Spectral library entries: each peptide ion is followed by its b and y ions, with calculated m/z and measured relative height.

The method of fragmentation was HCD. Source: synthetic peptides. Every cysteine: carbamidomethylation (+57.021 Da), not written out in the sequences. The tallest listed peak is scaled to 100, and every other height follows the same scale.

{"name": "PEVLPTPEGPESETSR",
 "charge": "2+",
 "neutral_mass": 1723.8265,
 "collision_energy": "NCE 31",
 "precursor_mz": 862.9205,
 "peaks": [[175.119,1,"y1"],[227.103,51,"b2"],[262.151,1,"y2"],[326.171,100,"b3"],[363.199,2,"y3"],[439.255,25,"b4"],[492.241,1,"y4"],[536.308,3,"b5"],[544.746,18,"y10 2+"],[579.273,3,"y5"],[595.270,2,"y11 2+"],[637.356,4,"b6"],[643.797,8,"y12 2+"],[700.339,9,"y13 2+"],[708.316,1,"y6"],[805.369,3,"y7"],[862.390,16,"y8"],[920.472,1,"b9"],[991.433,2,"y9"],[1088.485,25,"y10"],[1146.568,1,"b11"],[1189.533,6,"y11"],[1286.586,100,"y12"],[1399.670,8,"y13"],[1498.738,4,"y14"]]}

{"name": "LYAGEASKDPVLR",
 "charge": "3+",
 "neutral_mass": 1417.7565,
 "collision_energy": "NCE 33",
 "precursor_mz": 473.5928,
 "peaks": [[175.119,22,"y1"],[242.666,3,"y4 2+"],[277.155,15,"b2"],[288.203,4,"y2"],[364.227,3,"y6 2+"],[407.743,6,"y7 2+"],[443.261,16,"y8 2+"],[484.324,82,"y4"],[507.783,8,"y9 2+"],[536.293,34,"y10 2+"],[566.288,2,"b11 2+"],[571.812,100,"y11 2+"],[599.351,18,"y5"],[653.344,39,"y12 2+"],[727.446,8,"y6"],[814.478,16,"y7"],[885.515,10,"y8"],[1014.558,2,"y9"],[1071.579,5,"y10"]]}

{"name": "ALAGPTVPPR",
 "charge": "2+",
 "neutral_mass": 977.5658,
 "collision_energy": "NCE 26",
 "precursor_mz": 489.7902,
 "peaks": [[175.119,9,"y1"],[185.128,54,"b2"],[256.166,17,"b3"],[272.172,2,"y2"],[313.187,15,"b4"],[333.700,65,"y6 2+"],[362.211,13,"y7 2+"],[369.224,79,"y3"],[397.730,14,"y8 2+"],[454.272,7,"y9 2+"],[468.293,13,"y4"],[511.287,2,"b6"],[569.341,12,"y5"],[610.356,6,"b7"],[666.393,62,"y6"],[723.415,73,"y7"],[794.452,100,"y8"]]}

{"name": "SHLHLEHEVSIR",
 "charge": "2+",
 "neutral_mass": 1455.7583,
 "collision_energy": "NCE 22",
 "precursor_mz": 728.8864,
 "peaks": [[175.119,19,"y1"],[225.098,35,"b2"],[338.182,76,"b3"],[475.241,26,"b4"],[560.299,34,"y9 2+"],[588.325,36,"b5"],[616.841,100,"y10 2+"],[740.405,33,"y6"],[982.532,68,"y8"],[1119.591,93,"y9"],[1232.675,33,"y10"]]}

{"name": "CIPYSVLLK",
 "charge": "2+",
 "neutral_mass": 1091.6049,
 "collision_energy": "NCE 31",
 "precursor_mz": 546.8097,
 "peaks": [[147.113,5,"y1"],[260.197,4,"y2"],[274.122,16,"b2"],[373.281,5,"y3"],[410.252,25,"y7 2+"],[472.349,2,"y4"],[559.381,9,"y5"],[722.445,7,"y6"],[819.497,100,"y7"]]}

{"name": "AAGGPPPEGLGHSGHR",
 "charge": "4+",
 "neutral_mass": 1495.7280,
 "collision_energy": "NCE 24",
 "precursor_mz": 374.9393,
 "peaks": [[143.081,11,"b2"],[175.119,5,"y1"],[257.124,18,"b4"],[297.149,2,"y5 2+"],[325.660,5,"y6 2+"],[349.509,5,"y10 3+"],[354.177,36,"b5"],[369.199,6,"y3"],[381.860,10,"y11 3+"],[382.202,7,"y7 2+"],[410.712,27,"y8 2+"],[414.211,49,"y12 3+"],[433.218,3,"y13 3+"],[451.230,8,"b6"],[452.225,6,"y14 3+"],[456.231,11,"y4"],[475.234,22,"y9 2+"],[523.760,100,"y10 2+"],[572.286,46,"y11 2+"],[593.286,3,"b14 2+"],[593.290,3,"y5"],[620.813,7,"y12 2+"],[650.312,7,"y6"],[820.417,4,"y8"]]}

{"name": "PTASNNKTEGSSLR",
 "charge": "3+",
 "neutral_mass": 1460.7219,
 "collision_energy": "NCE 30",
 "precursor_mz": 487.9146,
 "peaks": [[175.119,13,"y1"],[199.108,23,"b2"],[439.241,15,"y8 2+"],[472.228,13,"b9 2+"],[519.289,36,"y5"],[553.283,11,"y10 2+"],[585.263,11,"b6"],[596.799,22,"y11 2+"],[632.318,69,"y12 2+"],[648.331,34,"y6"],[682.842,100,"y13 2+"],[749.379,56,"y7"]]}

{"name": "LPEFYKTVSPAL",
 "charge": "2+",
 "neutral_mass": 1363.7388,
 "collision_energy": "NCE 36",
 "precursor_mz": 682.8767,
 "peaks": [[132.102,19,"y1"],[203.139,20,"y2"],[211.144,35,"b2"],[300.192,100,"y3"],[340.187,24,"b3"],[387.224,27,"y4"],[487.255,17,"b4"],[581.811,2,"b10 2+"],[587.340,2,"y6"],[617.329,2,"b11 2+"],[626.335,4,"y11 2+"],[650.318,12,"b5"],[715.435,17,"y7"],[778.413,10,"b6"],[878.498,13,"y8"],[879.461,9,"b7"],[978.529,8,"b8"],[1025.567,18,"y9"],[1065.562,13,"b9"],[1154.609,13,"y10"],[1233.651,3,"b11"],[1251.662,4,"y11"]]}

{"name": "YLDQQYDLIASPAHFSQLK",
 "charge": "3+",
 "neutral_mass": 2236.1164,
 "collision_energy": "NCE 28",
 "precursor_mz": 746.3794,
 "peaks": [[147.113,41,"y1"],[277.155,51,"b2"],[392.182,37,"b3"],[464.256,20,"y8 2+"],[507.772,13,"y9 2+"],[520.240,18,"b4"],[543.291,33,"y10 2+"],[599.833,19,"y11 2+"],[713.888,26,"y13 2+"],[759.415,18,"y6"],[795.420,56,"y14 2+"],[859.449,40,"y15 2+"],[923.478,24,"y16 2+"],[927.505,58,"y8"],[980.992,100,"y17 2+"],[989.471,23,"b17 2+"],[1014.537,43,"y9"],[1039.473,23,"b8"],[1085.574,67,"y10"],[1198.658,24,"y11"]]}